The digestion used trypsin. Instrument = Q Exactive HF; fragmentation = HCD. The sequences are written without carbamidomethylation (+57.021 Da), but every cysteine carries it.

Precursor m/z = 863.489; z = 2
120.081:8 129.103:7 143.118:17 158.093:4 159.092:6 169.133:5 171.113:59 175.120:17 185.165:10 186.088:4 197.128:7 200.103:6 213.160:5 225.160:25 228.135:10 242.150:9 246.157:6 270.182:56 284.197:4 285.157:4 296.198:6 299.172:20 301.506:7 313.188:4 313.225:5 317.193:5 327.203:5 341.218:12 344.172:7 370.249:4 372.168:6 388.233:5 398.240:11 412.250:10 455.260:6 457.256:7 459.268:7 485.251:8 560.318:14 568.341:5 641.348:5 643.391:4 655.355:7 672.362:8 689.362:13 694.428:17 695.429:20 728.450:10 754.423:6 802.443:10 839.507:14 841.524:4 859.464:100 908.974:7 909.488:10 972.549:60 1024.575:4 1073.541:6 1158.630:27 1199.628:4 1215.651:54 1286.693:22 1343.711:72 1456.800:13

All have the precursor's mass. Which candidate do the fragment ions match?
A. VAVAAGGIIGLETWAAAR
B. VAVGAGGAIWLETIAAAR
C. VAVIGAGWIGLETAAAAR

C
Matched b and y ions: 9 for A, 10 for B and 20 for C.

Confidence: 99%
Interpreted peaks: 143.118 is a2; 158.093 is y1-NH3; 159.092 is immonium W; 171.113 is b2; 175.120 is y1; 185.165 is internal-VI-CO; 186.088 is internal-GAG; 213.160 is internal-VI; 242.150 is internal-IGA; 246.157 is y2; 270.182 is b3; 284.197 is internal-AVI; 285.157 is internal-AAAA; 299.172 is internal-IGAG; 317.193 is y3; 341.218 is internal-AVIG; 372.168 is internal-GAGW; 388.233 is y4; 459.268 is y5; 560.318 is y6; 568.341 is b7; 672.362 is y14(2+); 689.362 is y7; 754.423 is b8; 802.443 is y8; 859.464 is y9; 972.549 is y10; 1158.630 is y11; 1215.651 is y12; 1286.693 is y13; 1343.711 is y14; 1456.800 is y15